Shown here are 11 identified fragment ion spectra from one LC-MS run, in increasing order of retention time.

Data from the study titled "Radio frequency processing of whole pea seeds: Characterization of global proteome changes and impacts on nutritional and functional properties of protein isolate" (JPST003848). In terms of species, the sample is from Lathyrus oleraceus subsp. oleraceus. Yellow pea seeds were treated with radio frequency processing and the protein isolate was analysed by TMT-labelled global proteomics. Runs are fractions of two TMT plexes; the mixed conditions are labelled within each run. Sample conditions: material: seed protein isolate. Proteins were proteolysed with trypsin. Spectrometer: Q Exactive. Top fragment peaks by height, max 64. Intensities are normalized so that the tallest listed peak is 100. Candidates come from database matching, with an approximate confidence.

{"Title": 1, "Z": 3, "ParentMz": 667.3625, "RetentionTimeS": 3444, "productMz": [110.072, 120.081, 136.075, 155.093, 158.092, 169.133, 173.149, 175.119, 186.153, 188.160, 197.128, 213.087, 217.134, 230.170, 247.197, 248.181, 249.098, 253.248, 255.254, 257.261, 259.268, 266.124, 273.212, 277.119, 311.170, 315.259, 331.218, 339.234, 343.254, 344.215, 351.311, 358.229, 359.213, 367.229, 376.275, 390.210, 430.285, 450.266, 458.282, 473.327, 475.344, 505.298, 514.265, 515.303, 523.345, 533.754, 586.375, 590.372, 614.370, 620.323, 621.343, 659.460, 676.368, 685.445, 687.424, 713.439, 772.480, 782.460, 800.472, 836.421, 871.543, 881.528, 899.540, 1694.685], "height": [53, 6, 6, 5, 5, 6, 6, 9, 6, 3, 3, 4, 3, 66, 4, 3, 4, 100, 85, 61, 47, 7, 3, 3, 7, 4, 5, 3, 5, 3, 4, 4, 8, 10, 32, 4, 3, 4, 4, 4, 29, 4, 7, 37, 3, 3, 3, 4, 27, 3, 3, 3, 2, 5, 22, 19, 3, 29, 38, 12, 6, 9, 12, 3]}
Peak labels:
m/z 376.28: y1
m/z 475.34: y2
m/z 590.37: y3
m/z 687.42: y4
m/z 344.22: y4 2+
m/z 836.42: y5
m/z 343.25: b1
m/z 515.30: b3
m/z 614.37: b4
m/z 713.44: b5
m/z 800.47: b6
m/z 899.54: b7
m/z 782.46: b6-H2O
m/z 881.53: b7-H2O
m/z 315.26: a1
m/z 586.38: a4
m/z 685.45: a5
m/z 772.48: a6
m/z 871.54: a7
m/z 110.07: imm. H
m/z 230.17: intact tag
Candidate peptides:
* [+229.1629]-LGDVVSVHQC[+45.9877]PDVK[+229.1629]	0.90

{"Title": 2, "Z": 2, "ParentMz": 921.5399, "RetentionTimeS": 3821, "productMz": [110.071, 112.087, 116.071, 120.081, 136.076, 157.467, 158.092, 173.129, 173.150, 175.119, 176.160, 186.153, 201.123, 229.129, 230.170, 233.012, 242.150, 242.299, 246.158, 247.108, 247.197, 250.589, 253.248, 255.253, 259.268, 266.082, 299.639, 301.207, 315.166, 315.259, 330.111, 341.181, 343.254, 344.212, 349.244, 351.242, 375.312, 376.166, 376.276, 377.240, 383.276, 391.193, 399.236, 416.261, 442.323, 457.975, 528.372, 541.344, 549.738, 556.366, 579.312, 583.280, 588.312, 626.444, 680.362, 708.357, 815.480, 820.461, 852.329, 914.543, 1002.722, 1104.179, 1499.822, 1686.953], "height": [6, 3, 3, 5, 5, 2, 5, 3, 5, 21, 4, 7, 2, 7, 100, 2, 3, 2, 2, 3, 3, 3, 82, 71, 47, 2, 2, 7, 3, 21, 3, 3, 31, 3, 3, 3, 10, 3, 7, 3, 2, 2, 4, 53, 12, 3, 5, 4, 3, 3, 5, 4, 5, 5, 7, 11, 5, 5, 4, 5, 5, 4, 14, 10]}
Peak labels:
m/z 175.12: y1
m/z 246.16: y2
m/z 416.26: y4
m/z 588.31: y6
m/z 1499.82: y15
m/z 343.25: b1
m/z 442.32: b2
m/z 556.37: b3
m/z 815.48: b6
m/z 914.54: b7
m/z 158.09: y1-NH3
m/z 229.13: y2-NH3
m/z 399.24: y4-NH3
m/z 315.26: a1
m/z 528.37: a3
m/z 242.15: internal GIA
m/z 315.17: internal VNT
m/z 112.09: imm. R-NH3
m/z 230.17: intact tag
Candidate peptides:
* (tmt)-IVNTGTVLQVGDGIAR	0.99

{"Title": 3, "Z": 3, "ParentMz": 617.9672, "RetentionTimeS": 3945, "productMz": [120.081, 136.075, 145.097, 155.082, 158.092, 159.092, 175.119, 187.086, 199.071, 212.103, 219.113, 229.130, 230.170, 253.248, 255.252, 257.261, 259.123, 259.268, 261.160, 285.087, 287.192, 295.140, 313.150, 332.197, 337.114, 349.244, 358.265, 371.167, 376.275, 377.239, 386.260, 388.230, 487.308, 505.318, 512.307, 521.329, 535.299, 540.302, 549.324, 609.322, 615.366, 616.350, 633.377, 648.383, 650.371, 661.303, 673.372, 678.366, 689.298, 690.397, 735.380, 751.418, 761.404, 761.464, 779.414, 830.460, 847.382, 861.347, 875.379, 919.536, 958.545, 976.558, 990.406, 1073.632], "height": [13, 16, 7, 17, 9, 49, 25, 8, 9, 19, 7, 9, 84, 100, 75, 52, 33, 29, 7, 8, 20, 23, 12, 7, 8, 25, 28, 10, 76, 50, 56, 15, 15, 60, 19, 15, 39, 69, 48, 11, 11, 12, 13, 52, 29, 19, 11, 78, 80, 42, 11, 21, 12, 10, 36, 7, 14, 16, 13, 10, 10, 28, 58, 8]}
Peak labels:
m/z 376.28: y1
m/z 505.32: y2
m/z 633.38: y3
m/z 690.40: y4
m/z 377.24: b1
m/z 540.30: b2
m/z 689.30: b3
m/z 875.38: b4
m/z 990.41: b5
m/z 358.27: y1-H2O
m/z 487.31: y2-H2O
m/z 615.37: y3-H2O
m/z 616.35: y3-NH3
m/z 673.37: y4-NH3
m/z 349.24: a1
m/z 512.31: a2
m/z 661.30: a3
m/z 847.38: a4
m/z 120.08: imm. F
m/z 136.08: imm. Y
m/z 159.09: imm. W
m/z 230.17: intact tag
Candidate peptides:
* [+229.1629]-FYC[+45.9877]WDTAGQEK[+229.1629]	0.90
Probably mixed in: (tmt)-GVYETPGGTILFAAAR, 3+, precursor 618.01. Ions: y1 175.12, b2 386.26, y4 388.23, y5 535.30, b3 549.32, y6 648.38, b4 678.37, y7 761.46, b5 779.41, y9 919.54, y10 976.56

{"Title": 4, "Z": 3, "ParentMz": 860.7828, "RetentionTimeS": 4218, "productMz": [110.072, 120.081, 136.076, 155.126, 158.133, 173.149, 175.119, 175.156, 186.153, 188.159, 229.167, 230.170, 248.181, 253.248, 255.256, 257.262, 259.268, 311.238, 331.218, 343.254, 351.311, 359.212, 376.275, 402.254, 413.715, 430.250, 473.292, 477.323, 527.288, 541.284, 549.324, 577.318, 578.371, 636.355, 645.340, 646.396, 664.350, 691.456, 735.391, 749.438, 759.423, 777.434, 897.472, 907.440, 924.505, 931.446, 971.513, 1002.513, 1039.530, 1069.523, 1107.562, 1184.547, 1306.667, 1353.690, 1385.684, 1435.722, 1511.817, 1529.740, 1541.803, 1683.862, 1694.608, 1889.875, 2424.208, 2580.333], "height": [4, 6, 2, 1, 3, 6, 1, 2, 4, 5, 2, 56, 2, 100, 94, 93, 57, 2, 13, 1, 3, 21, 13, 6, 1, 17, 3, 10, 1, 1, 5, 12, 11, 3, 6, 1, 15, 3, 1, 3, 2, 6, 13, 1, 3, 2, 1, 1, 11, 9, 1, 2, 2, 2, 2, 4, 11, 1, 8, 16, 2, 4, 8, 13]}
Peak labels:
m/z 376.28: y1
m/z 477.32: y2
m/z 578.37: y3
m/z 691.46: y4
m/z 897.47: y6
m/z 1069.52: y8
m/z 1184.55: y9
m/z 1541.80: y10
m/z 1002.51: y14 2+
m/z 359.21: b1
m/z 430.25: b2
m/z 577.32: b3
m/z 664.35: b4
m/z 777.43: b5
m/z 924.51: b6
m/z 1039.53: b7
m/z 1511.82: b9
m/z 1683.86: b11
m/z 1889.88: b13
m/z 759.42: b5-H2O
m/z 331.22: a1
m/z 402.25: a2
m/z 549.32: a3
m/z 636.36: a4
m/z 749.44: a5
m/z 2580.33: prec
m/z 645.34: internal DK[+229.1629]DG
m/z 735.39: internal FDK[+229.1629]D
m/z 120.08: imm. F
m/z 230.17: intact tag
Candidate peptides:
* [+229.1629]-EAFSLFDK[+229.1629]DGDGC[+45.9877]ITTK[+229.1629]	0.90

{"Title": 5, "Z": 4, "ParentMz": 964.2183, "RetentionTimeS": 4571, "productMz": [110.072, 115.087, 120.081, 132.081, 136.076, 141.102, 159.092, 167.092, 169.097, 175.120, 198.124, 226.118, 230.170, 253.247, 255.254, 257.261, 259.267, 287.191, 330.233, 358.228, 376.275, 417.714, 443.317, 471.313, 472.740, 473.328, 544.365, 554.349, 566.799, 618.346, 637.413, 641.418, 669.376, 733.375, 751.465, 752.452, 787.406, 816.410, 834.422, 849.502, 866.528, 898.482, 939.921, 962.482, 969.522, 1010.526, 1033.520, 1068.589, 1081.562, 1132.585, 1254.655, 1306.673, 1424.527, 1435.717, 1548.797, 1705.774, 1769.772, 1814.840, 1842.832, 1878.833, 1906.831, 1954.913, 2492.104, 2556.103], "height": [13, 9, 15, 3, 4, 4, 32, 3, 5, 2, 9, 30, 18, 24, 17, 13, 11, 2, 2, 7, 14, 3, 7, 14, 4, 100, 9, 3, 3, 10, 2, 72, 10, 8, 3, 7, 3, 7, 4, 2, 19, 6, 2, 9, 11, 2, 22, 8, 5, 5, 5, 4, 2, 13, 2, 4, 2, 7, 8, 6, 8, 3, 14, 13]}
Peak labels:
m/z 376.28: y1
m/z 473.33: y2
m/z 544.37: y3
m/z 641.42: y4
m/z 866.53: y6
m/z 287.19: b1
m/z 358.23: b2
m/z 471.31: b3
m/z 618.35: b4
m/z 733.38: b5
m/z 834.42: b6
m/z 962.48: b7
m/z 1033.52: b8
m/z 1132.59: b9
m/z 1769.77: b16
m/z 1906.83: b17
m/z 2556.10: b24
m/z 752.45: y5-NH3
m/z 849.50: y6-NH3
m/z 554.35: b4-CH4SO
m/z 669.38: b5-CH4SO
m/z 816.41: b6-H2O
m/z 898.48: b7-CH4SO
m/z 969.52: b8-CH4SO
m/z 1068.59: b9-CH4SO
m/z 1254.66: b11-CH4SO
m/z 1705.77: b16-CH4SO
m/z 1842.83: b17-CH4SO
m/z 2492.10: b24-CH4SO
m/z 330.23: a2
m/z 443.32: a3
m/z 1878.83: a17
m/z 141.10: internal PA-CO
m/z 169.10: internal PA
m/z 198.12: internal PQ-CO
m/z 226.12: internal PQ
m/z 110.07: imm. H
m/z 120.08: imm. F
m/z 136.08: imm. Y
m/z 159.09: imm. W
m/z 230.17: intact tag
Candidate peptides:
* [+229.1629]-GAIM[+15.9949]DTQAVADAC[+45.9877]SSGHIGGYSGDVWFPQPAPK[+229.1629]	0.90

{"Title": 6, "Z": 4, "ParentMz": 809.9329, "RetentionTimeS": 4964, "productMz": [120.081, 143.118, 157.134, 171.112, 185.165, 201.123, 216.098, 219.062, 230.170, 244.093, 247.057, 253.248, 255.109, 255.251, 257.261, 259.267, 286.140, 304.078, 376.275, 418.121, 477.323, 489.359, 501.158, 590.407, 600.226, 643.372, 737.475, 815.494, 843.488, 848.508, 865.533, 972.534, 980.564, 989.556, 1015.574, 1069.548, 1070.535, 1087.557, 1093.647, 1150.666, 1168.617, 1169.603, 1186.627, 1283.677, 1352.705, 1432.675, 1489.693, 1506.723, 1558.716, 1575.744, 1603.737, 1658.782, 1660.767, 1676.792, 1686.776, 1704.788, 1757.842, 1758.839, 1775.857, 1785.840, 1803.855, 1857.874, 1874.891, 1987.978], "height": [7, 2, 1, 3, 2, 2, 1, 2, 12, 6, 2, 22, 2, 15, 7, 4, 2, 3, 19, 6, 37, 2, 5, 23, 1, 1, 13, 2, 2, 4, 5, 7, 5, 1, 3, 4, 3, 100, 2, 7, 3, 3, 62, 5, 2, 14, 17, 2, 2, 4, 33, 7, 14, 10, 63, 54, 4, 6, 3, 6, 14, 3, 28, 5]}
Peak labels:
m/z 376.28: y1
m/z 477.32: y2
m/z 590.41: y3
m/z 737.48: y4
m/z 865.53: y5
m/z 980.56: y6
m/z 1093.65: y7
m/z 1150.67: y8
m/z 643.37: b3
m/z 843.49: b5
m/z 972.53: b6
m/z 1087.56: b7
m/z 1186.63: b8
m/z 1283.68: b9
m/z 1432.68: b10
m/z 1489.69: b11
m/z 1603.74: b12
m/z 1704.79: b13
m/z 1803.86: b14
m/z 1874.89: b15
m/z 1987.98: b16
m/z 848.51: y5-NH3
m/z 1069.55: b7-H2O
m/z 1070.54: b7-NH3
m/z 1168.62: b8-H2O
m/z 1169.60: b8-NH3
m/z 1686.78: b13-H2O
m/z 1785.84: b14-H2O
m/z 1857.87: b15-NH3
m/z 815.49: a5
m/z 1575.74: a12
m/z 1676.79: a13
m/z 1775.86: a14
m/z 143.12: internal VA-CO
m/z 171.11: internal VA
m/z 201.12: internal TV
m/z 216.10: internal NT
m/z 219.06: internal PC[+45.9877]-CO
m/z 244.09: internal DQ
m/z 247.06: internal PC[+45.9877]
m/z 286.14: internal GLD
m/z 304.08: internal PC[+45.9877]G
m/z 418.12: internal PC[+45.9877]GN
m/z 120.08: imm. F
m/z 230.17: intact tag
Candidate peptides:
* [+229.1629]-RQETVEDVPC[+45.9877]GNTVALVGLDQFITK[+229.1629]	0.90

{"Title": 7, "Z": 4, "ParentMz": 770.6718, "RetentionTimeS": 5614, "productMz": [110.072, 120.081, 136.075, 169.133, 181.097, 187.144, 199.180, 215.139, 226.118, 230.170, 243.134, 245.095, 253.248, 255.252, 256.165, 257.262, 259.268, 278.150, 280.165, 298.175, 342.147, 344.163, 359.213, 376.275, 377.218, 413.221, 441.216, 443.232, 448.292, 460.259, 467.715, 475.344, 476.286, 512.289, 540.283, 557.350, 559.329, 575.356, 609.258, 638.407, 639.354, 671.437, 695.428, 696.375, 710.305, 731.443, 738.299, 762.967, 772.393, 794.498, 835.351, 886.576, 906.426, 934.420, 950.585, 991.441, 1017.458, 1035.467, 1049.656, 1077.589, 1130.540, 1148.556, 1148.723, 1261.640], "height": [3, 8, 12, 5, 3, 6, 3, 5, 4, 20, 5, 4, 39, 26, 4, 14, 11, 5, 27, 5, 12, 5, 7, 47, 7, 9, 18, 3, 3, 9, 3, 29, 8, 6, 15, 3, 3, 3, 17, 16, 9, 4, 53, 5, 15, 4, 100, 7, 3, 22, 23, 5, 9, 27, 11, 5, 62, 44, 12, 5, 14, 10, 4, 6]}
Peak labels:
m/z 376.28: y1
m/z 475.34: y2
m/z 638.41: y3
m/z 695.43: y4
m/z 794.50: y5
m/z 950.59: y7
m/z 1049.66: y8
m/z 1148.72: y9
m/z 359.21: b1
m/z 460.26: b2
m/z 609.26: b3
m/z 738.30: b4
m/z 835.35: b5
m/z 934.42: b6
m/z 1035.47: b7
m/z 1148.56: b8
m/z 1261.64: b9
m/z 1017.46: b7-H2O
m/z 1130.54: b8-H2O
m/z 710.31: a4
m/z 906.43: a6
m/z 187.14: internal TI-CO
m/z 215.14: internal TI
m/z 243.13: internal IE
m/z 245.10: internal PM[+15.9949]
m/z 256.17: internal VVG
m/z 280.17: internal PVT-H2O
m/z 298.18: internal PVT
m/z 342.15: internal PPM[+15.9949]
m/z 344.16: internal PM[+15.9949]V
m/z 441.22: internal PPM[+15.9949]V
m/z 443.23: internal PM[+15.9949]VV
m/z 540.28: internal PPM[+15.9949]VV
m/z 639.35: internal PPM[+15.9949]VVV
m/z 136.08: imm. Y
m/z 230.17: intact tag
Candidate peptides:
* [+229.1629]-ETC[+45.9877]EPVTIIETPPM[+15.9949]VVVGVVGYVK[+229.1629]	0.90

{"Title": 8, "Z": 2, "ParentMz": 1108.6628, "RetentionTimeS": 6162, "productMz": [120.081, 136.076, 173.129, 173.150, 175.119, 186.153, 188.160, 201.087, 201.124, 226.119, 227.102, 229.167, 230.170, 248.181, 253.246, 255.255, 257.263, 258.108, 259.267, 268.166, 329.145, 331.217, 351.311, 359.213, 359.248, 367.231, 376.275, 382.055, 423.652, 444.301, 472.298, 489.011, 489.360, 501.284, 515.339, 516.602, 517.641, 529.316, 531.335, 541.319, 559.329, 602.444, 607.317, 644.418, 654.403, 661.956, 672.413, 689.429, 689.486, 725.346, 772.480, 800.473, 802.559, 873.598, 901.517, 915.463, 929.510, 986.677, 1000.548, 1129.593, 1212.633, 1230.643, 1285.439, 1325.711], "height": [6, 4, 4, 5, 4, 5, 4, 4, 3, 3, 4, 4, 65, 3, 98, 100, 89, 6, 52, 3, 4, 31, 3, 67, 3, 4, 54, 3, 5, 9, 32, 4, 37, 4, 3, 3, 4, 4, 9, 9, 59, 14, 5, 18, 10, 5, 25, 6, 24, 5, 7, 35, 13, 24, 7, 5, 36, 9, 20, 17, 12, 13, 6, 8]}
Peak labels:
m/z 376.28: y1
m/z 489.36: y2
m/z 602.44: y3
m/z 802.56: y5
m/z 873.60: y6
m/z 986.68: y7
m/z 359.21: b1
m/z 472.30: b2
m/z 559.33: b3
m/z 672.41: b4
m/z 800.47: b5
m/z 929.51: b6
m/z 1000.55: b7
m/z 1129.59: b8
m/z 1230.64: b9
m/z 359.25: y1-NH3
m/z 541.32: b3-H2O
m/z 654.40: b4-H2O
m/z 1212.63: b9-H2O
m/z 1325.71: b10-H2O
m/z 331.22: a1
m/z 444.30: a2
m/z 531.34: a3
m/z 644.42: a4
m/z 772.48: a5
m/z 901.52: a6
m/z 173.13: internal LS-CO
m/z 201.09: internal EA
m/z 201.12: internal LS
m/z 258.11: internal QE
m/z 329.15: internal QEA
m/z 230.17: intact tag
Candidate peptides:
* (tmt)-ELSLQEAETIALSILK(tmt)	0.99

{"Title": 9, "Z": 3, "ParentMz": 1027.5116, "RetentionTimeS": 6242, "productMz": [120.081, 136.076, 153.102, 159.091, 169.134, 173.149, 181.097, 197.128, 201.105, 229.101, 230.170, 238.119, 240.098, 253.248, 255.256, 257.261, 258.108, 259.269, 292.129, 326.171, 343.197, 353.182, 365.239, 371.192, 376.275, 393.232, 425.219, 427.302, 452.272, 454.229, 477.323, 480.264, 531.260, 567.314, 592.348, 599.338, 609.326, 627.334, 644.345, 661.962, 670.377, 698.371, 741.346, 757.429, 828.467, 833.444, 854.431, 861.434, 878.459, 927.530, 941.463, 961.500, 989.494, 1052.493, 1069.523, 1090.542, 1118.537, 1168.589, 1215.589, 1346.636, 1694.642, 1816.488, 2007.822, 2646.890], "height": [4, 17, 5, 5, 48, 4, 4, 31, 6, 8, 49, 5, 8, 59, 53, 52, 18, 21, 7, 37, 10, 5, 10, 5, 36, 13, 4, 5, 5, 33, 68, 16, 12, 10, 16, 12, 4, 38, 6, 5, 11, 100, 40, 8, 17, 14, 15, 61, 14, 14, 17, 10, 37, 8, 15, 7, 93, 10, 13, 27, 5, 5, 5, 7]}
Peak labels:
m/z 376.28: y1
m/z 477.32: y2
m/z 592.35: y3
m/z 741.35: y4
m/z 854.43: y5
m/z 941.46: y6
m/z 1069.52: y7
m/z 1168.59: y8
m/z 393.23: b1
m/z 480.26: b2
m/z 627.33: b3
m/z 698.37: b4
m/z 861.43: b5
m/z 989.49: b6
m/z 1118.54: b7
m/z 1215.59: b8
m/z 1346.64: b9
m/z 1052.49: y7-NH3
m/z 609.33: b3-H2O
m/z 365.24: a1
m/z 452.27: a2
m/z 599.34: a3
m/z 670.38: a4
m/z 833.44: a5
m/z 961.50: a6
m/z 1090.54: a7
m/z 169.13: internal PV-CO
m/z 197.13: internal PV
m/z 201.11: internal PM-CO
m/z 229.10: internal PM
m/z 240.10: internal QE-H2O
m/z 258.11: internal QE
m/z 292.13: internal YQ
m/z 326.17: internal PVE
m/z 353.18: internal EQL-H2O
m/z 371.19: internal EQL
m/z 425.22: internal PMPV
m/z 454.23: internal PVEQ
m/z 567.31: internal PVEQL
m/z 120.08: imm. F
m/z 136.08: imm. Y
m/z 230.17: intact tag
Candidate peptides:
* [+229.1629]-YSFAYQEPMPVEQLVQSLC[+45.9877]DTK[+229.1629]	0.90

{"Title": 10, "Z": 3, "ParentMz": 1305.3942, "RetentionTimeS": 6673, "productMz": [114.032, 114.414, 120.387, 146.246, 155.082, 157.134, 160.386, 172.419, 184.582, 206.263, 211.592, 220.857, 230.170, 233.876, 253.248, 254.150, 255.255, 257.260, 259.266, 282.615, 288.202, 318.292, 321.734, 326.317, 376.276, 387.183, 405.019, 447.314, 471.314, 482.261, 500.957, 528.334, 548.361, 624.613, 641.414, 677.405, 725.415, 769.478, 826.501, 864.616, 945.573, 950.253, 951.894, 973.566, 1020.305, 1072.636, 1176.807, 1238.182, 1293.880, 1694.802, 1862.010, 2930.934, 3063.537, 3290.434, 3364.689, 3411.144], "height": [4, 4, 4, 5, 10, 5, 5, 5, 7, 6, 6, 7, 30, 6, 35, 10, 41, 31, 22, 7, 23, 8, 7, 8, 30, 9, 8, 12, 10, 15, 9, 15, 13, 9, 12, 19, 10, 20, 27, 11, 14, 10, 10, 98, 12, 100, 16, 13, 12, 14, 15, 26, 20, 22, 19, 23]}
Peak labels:
m/z 376.28: y1
m/z 447.31: y2
m/z 548.36: y3
m/z 677.41: y4
m/z 1862.01: y15
m/z 471.31: b2
m/z 528.33: b3
m/z 641.41: b4
m/z 769.48: b6
m/z 826.50: b7
m/z 973.57: b8
m/z 1072.64: b9
m/z 945.57: a8
m/z 254.15: internal VPG
m/z 482.26: internal PGVLD
m/z 230.17: intact tag
Candidate peptides:
* (tmt)-IQGIGAGFVPGVLDTGLIDEVIQISSDEAIETAK(tmt)	0.90

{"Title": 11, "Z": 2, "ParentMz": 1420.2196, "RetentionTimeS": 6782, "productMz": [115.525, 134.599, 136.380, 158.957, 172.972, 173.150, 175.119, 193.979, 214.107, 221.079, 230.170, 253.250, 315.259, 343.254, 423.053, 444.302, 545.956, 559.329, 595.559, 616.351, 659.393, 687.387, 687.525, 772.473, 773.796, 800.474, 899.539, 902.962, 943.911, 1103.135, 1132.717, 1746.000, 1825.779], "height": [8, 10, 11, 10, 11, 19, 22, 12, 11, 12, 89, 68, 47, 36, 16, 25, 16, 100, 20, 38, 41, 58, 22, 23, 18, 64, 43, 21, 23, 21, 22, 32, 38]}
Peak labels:
m/z 175.12: y1
m/z 343.25: b1
m/z 444.30: b2
m/z 559.33: b3
m/z 616.35: b4
m/z 687.39: b5
m/z 800.47: b6
m/z 899.54: b7
m/z 315.26: a1
m/z 659.39: a5
m/z 772.47: a6
m/z 230.17: intact tag
Candidate peptides:
* [+229.1629]-ITDGALVVVDC[+45.9877]VEGVC[+45.9877]VQTETVLR	0.90